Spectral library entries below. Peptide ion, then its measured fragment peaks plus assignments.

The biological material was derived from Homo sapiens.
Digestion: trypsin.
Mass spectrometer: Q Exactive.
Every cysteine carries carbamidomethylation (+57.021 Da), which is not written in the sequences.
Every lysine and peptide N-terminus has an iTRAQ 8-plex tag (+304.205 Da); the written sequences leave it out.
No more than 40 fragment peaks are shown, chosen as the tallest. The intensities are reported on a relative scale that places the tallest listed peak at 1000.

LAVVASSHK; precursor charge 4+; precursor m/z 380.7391
[110.072,676] = immonium H
[139.087,99]
[141.093,292]
[143.100,301]
[143.118,472] = internal AV-CO
[145.100,244]
[145.110,144]
[147.109,237]
[149.116,92]
[153.108,987]
[159.103,87]
[160.088,88]
[161.111,90]
[162.094,104]
[171.113,335] = internal AV
[171.149,208] = internal VV-CO
[199.144,98] = internal VV
[201.183,259]
[203.183,194]
[205.190,91]
[219.193,159]
[221.194,114]
[225.098,168] = internal SH
[294.690,656] = y2++
[304.226,117]
[305.208,367] = tag ion
[338.206,226] = y3++
[376.246,109]
[390.298,151] = a1
[408.236,115] = y5-H2O++
[417.241,289] = y5++
[418.293,1000] = b1
[440.278,99]
[451.315,795] = y1
[466.776,181] = y6++
[489.331,709] = b2
[588.380,239] = y2
[675.406,97] = y3
[762.438,95] = y4
[833.474,86] = y5
P(correct): 99%

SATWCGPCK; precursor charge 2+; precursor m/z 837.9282
[141.093,217]
[143.100,319]
[143.110,102]
[145.100,348]
[145.110,237]
[147.109,235]
[159.092,111] = immonium W
[161.110,118]
[163.111,161]
[175.119,132]
[201.183,1000]
[203.184,376]
[205.190,132]
[219.193,392]
[221.194,166]
[305.210,197] = tag ion
[315.111,102] = internal CGP
[374.231,345]
[392.242,370] = b1
[418.295,112]
[419.252,93]
[435.284,110] = a2
[445.268,110] = b2-H2O
[451.315,265] = y1
[452.275,237]
[463.280,267] = b2
[546.315,236] = b3-H2O
[564.330,232] = b3
[565.363,124]
[654.382,356]
[708.397,160] = y3
[750.410,119] = b4
[765.420,259] = y4
[910.440,94] = b5
[925.447,119] = y5
[967.455,105] = b6
[1003.556,101]
[1204.694,263]
[1258.583,127]
[1370.649,249]
P(correct): 99%